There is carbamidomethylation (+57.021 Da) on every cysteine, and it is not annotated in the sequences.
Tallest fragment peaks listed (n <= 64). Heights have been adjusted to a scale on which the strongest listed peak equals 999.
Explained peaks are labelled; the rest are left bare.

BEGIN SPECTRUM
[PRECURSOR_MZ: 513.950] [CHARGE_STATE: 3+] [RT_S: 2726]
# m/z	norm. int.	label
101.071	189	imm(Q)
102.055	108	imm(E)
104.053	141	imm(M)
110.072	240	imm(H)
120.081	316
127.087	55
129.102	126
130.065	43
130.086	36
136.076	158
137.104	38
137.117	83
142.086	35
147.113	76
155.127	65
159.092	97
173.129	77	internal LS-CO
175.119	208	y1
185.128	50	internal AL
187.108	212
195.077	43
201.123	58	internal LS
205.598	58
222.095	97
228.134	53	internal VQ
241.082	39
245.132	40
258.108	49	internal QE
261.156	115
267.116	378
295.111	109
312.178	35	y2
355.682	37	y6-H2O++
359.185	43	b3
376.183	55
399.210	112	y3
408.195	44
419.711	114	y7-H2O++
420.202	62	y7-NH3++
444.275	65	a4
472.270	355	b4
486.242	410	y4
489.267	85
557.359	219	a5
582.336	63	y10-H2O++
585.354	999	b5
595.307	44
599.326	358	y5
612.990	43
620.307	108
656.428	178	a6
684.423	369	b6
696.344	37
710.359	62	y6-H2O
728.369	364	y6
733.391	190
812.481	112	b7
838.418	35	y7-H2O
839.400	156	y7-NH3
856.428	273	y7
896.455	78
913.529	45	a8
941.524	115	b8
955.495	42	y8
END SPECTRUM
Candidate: RMALLVQELSSHR (0.99)
Modifications: none
Elemental formula: C65H114N22O19S
Monoisotopic mass: 1538.8351 Da
Share of listed intensity explained: 67%
Backbone bonds with an ion: 10 of 12
Residues the ladder does not order: R1-A3

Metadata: Derived from Homo sapiens. The peptides come from proteins digested with trypsin. For these spectra the fragmentation method was HCD.